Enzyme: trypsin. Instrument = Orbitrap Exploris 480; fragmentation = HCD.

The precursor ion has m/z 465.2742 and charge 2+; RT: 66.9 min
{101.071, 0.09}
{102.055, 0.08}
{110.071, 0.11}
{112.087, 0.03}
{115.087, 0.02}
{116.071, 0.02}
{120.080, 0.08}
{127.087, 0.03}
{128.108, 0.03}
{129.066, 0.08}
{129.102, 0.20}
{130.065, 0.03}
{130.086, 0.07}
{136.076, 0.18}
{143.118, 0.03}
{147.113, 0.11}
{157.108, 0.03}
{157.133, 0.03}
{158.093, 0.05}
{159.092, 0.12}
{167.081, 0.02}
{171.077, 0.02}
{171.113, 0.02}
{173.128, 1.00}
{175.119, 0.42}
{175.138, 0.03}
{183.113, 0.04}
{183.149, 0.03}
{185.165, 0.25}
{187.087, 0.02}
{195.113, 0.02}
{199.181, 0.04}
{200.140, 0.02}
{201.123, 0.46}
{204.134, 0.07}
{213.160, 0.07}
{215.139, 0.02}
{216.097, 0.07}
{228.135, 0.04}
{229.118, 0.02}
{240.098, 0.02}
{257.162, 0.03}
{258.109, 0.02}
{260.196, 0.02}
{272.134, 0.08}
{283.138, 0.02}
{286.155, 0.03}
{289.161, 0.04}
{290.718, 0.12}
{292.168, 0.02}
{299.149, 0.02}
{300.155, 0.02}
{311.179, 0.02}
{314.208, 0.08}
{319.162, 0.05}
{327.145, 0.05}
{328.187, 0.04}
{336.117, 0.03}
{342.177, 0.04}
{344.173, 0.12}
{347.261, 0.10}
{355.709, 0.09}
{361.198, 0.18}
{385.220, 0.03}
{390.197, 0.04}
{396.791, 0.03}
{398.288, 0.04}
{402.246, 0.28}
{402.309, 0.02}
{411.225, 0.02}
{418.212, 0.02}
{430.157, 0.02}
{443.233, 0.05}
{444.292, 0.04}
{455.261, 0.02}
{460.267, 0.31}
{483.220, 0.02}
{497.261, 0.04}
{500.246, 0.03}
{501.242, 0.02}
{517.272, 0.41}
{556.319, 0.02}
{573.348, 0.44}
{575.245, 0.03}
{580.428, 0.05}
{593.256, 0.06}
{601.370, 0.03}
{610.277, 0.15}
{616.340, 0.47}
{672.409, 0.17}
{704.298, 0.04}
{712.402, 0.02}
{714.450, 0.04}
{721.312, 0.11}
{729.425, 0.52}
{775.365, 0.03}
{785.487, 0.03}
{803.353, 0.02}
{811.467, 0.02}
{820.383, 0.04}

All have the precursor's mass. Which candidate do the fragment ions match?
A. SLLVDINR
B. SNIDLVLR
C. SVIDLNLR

SLLVDINR, candidate A.

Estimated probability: 99%
Peaks accounted for: 175.119 y1 | 289.161 y2 | 402.246 y3 | 517.272 y4 | 616.340 y5 | 729.425 y6 | 201.123 b2 | 314.208 b3 | 157.108 y1-H2O | 158.093 y1-NH3 | 272.134 y2-NH3 | 385.220 y3-NH3 | 500.246 y4-NH3 | 712.402 y6-NH3 | 183.113 b2-H2O | 173.128 a2 | 185.165 int LV-CO | 200.140 int IN-CO | 213.160 int LV | 228.135 int IN | 229.118 int DI | 328.187 int LVD | 112.087 R-NH3 immonium
Probable second peptide in the scan: KYGDEQVLVWR (3+), giving 292.168 b2 | 361.198 y2 | 460.267 y3 | 573.348 y4 | 593.256 b5 | 721.312 b6 | 820.383 b7